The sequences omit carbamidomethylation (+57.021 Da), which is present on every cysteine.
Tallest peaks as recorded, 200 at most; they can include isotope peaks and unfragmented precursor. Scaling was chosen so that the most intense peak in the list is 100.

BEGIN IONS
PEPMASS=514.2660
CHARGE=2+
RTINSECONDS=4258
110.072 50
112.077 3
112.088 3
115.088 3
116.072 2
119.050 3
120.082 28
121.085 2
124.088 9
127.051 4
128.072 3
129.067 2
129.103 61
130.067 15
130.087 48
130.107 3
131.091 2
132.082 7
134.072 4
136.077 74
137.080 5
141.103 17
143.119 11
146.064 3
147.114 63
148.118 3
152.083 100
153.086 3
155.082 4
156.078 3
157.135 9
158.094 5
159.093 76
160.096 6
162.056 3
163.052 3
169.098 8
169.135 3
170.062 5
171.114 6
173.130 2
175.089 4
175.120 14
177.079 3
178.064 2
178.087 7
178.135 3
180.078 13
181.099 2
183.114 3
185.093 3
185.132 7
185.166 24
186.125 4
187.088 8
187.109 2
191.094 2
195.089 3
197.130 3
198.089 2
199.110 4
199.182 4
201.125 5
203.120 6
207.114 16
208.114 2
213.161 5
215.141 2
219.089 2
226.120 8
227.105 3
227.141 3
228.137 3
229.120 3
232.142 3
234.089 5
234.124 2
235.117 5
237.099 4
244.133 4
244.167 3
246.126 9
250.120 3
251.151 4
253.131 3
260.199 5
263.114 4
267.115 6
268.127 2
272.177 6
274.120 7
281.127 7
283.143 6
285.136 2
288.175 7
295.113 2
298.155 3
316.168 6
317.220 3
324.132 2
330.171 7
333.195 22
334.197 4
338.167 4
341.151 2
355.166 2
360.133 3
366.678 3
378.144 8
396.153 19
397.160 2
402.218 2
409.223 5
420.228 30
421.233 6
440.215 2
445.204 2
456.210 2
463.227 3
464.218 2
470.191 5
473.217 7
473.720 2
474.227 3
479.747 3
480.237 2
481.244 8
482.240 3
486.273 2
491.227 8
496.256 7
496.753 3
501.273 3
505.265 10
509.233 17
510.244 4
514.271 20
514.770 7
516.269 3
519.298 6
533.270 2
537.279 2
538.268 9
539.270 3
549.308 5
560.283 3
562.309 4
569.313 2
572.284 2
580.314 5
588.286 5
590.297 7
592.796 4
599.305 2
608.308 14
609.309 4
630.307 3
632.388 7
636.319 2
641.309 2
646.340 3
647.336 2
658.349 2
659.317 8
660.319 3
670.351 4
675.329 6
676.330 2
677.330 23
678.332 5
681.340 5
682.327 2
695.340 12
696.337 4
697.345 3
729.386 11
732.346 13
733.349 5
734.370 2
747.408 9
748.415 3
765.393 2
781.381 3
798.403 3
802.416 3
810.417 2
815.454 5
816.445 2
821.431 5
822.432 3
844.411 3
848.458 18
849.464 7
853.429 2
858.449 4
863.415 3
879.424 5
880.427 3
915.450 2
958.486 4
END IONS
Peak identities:
mz,ion
147.114,y1 +K
333.195,y2 +W
420.228,y3 +S
519.298,y4 +V
632.388,y5 +L
747.408,y6 +D
848.458,y7 +T
180.078,b1 +(ac)-H
281.127,b2 +T
396.153,b3 +D
608.308,b5 +LV
695.340,b6 +S
129.103,y1-H2O
130.087,y1-NH3
316.168,y2-NH3
402.218,y3-H2O
263.114,b2-H2O
378.144,b3-H2O
491.227,b4-H2O
590.297,b5-H2O
677.330,b6-H2O
863.415,b7-H2O
152.083,a1
253.131,a2
580.314,a5
505.265,prec-H2O++
514.271,prec++
169.098,internal-VS-H2O
185.166,internal-LV-CO
187.109,internal-VS
201.125,internal-DL-CO
213.161,internal-LV
229.120,internal-DL
246.126,internal-SW-CO
274.120,internal-SW
330.171,internal-TDL
486.273,internal-LVSW
110.072,Imm-H
159.093,Imm-W
130.107,y1-H2O isotope
131.091,y1-NH3 isotope
148.118,y1 isotope
153.086,a1 isotope
160.096,Imm-W isotope
334.197,y2 isotope
397.160,b3 isotope
421.233,y3 isotope
514.770,prec++ isotope
609.309,b5 isotope
678.332,b6-H2O isotope
696.337,b6 isotope
697.345,b6 2nd isotope
748.415,y6 isotope
849.464,y7 isotope
Interpretation: (ac)-HTDLVSWK
Certainty: strong
Modified residues: acetylation on the N-terminus
Elemental formula: C47H70N12O14
Calculated mass: 1026.5134 Da
Error: +3.9 ppm
Bonds covered: 7 of 7
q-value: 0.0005
Source protein: Low molecular mass lipoprotein PBMHP-12 (P09335)
Protein's organism: Bombyx mori

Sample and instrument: The biological material was derived from Bombyx mori. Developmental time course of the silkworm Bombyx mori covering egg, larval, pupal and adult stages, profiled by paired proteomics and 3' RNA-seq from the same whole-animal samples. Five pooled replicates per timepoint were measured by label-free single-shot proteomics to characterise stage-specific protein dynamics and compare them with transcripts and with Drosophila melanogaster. Sample conditions: material: whole animal; time: egg, freshly laid (white); stage: egg. Peptides were produced with trypsin as the protease. The spectra come from Orbitrap Exploris 480, and fragmentation was by HCD.